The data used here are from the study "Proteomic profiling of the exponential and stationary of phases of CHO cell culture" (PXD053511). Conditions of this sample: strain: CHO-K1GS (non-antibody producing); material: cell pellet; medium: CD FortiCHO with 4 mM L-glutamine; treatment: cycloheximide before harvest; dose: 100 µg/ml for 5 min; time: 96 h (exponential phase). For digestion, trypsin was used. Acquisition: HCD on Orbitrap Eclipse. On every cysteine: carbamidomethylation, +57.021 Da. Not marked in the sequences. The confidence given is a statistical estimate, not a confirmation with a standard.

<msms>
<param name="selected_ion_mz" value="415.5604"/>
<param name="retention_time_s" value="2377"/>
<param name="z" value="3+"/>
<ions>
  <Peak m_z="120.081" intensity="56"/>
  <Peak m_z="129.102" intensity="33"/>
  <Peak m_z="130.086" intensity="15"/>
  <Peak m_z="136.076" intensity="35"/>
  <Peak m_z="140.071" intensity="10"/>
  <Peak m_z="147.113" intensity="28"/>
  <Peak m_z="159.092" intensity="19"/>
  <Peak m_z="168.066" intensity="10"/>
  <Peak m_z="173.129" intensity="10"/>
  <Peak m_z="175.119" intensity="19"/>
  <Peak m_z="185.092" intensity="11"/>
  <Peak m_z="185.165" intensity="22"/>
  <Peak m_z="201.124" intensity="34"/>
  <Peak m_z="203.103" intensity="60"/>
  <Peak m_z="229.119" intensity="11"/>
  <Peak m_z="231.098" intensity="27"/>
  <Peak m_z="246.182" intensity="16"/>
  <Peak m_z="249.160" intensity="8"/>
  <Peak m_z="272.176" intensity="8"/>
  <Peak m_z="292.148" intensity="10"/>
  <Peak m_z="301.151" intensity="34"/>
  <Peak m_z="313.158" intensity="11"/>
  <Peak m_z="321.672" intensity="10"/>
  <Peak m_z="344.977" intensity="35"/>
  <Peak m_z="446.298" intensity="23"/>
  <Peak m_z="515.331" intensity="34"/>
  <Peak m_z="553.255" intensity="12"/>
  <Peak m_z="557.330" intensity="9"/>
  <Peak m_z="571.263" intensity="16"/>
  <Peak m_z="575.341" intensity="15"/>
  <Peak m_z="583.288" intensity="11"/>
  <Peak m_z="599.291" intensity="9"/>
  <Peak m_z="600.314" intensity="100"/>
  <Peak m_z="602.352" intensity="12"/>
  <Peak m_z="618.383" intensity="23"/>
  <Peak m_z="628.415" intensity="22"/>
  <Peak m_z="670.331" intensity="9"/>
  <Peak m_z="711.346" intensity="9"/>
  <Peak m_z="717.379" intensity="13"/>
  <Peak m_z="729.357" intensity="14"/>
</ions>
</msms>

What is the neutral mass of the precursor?
By the relation M = (m/z − 1.00728) × 3, M is 1243.659 Da.

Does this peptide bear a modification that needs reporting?
No, none.

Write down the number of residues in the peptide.
11 residues.

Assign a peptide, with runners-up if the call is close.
{"FAHTNVESLVK": "99%"}

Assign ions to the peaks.
F immonium = 120.081; y1-H2O = 129.102; y1-NH3 = 130.086; y1 = 147.113; y2 = 246.182; y4 = 446.298; b5-H2O = 553.255; y5-H2O = 557.330; b5 = 571.263; y5 = 575.341; b6 = 670.331